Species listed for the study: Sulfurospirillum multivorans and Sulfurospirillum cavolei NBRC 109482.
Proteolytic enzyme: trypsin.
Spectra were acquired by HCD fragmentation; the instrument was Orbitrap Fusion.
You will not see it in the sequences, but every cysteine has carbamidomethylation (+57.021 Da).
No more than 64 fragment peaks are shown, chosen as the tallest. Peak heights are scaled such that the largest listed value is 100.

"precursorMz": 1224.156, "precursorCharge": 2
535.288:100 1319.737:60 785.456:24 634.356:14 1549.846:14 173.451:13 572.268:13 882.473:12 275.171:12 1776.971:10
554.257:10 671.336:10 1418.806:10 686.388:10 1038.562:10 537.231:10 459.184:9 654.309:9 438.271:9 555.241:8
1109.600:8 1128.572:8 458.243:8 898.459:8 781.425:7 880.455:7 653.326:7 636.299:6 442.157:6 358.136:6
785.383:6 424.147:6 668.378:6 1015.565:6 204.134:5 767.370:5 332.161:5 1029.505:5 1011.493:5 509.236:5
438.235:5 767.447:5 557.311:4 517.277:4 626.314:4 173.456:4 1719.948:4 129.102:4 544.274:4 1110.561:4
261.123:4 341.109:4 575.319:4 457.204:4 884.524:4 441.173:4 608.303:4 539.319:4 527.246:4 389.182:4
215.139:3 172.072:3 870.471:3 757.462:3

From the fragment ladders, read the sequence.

In neutral form, the 2+ precursor at m/z 1224.156 has a mass of 2446.297 Da.

y series, C-terminal residue first, counted from water plus a proton (19.018):
y2 204.134: +185.116 = possibly G + K (order not shown)
y3 275.171: +71.037 = A
y4 438.235: +163.064 = Y
y5 535.288: +97.053 = P
y6 634.356: +99.068 = V
y7 781.425: +147.069 = F
y8 882.473: +101.048 = T
y 1038.562: +156.089 = possibly R, or G + V (order not shown)
y 1109.600: +71.038 = A
y 1319.737: +210.137 = possibly L/I + P (order not shown)
y 1418.806: +99.069 = V
y 1549.846: +131.040 = M
y 1719.948: +170.102 = possibly A + V, or G + L/I (order not shown)
y 1776.971: +57.023 = G
From: last y ion; to: whole peptide (MH+); difference: 670.33 = unidentified residues

b ions: N-terminus first, starting mass one proton (1.007):
b2 172.072: +171.065 = possibly G + N (order not shown)
b 358.136: +186.064 = possibly W, or A + D, or E + G (order not shown)
b 459.184: +101.048 = T
b 572.268: +113.084 = L/I
b 671.336: +99.068 = V
b 785.383: +114.047 = tentatively N, or G + G
b 898.459: +113.076 = L/I
b 1029.505: +131.046 = M
b 1128.572: +99.067 = V

Given the precursor mass, the b ion at 785.383 and the y ion at 1719.948 break bonds that are 57.02 apart: G

Together the steps give [171.065 Da][186.064 Da]TLVGGLMV[210.137 Da]A[156.089 Da]TFVPYA[185.116 Da], with each open stretch written as its mass. I and L are not distinguished.

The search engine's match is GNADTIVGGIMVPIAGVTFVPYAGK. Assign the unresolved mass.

171.065 = GN (calculated 171.064)
186.064 = AD (calculated 186.064)
210.137 = PI (calculated 210.137)
156.089 = GV (calculated 156.090)
185.116 = GK (calculated 185.116)
The whole peptide comes to 2446.293 Da, against 2446.297 measured.

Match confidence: 99%
Peak identities:
204.134  y2
275.171  y3
438.235  y4
535.288  y5
634.356  y6
781.425  y7
882.473  y8
1038.562  y10
1109.600  y11
1319.737  y13
1418.806  y14
1549.846  y15
1719.948  y17
1776.971  y18
172.072  b2
358.136  b4
459.184  b5
572.268  b6
671.336  b7
785.383  b9
898.459  b10
1029.505  b11
1128.572  b12
129.102  y1-18
341.109  b4-17
441.173  b5-18
442.157  b5-17
554.257  b6-18
555.241  b6-17
653.326  b7-18
654.309  b7-17
767.370  b9-18
880.455  b10-18
1011.493  b11-18
1110.561  b12-18
544.274  a6
870.471  a10
215.139  internal TI
261.123  internal PY
332.161  internal PYA
389.182  internal PYAG
438.271  internal PIAGV
539.319  internal PIAGVT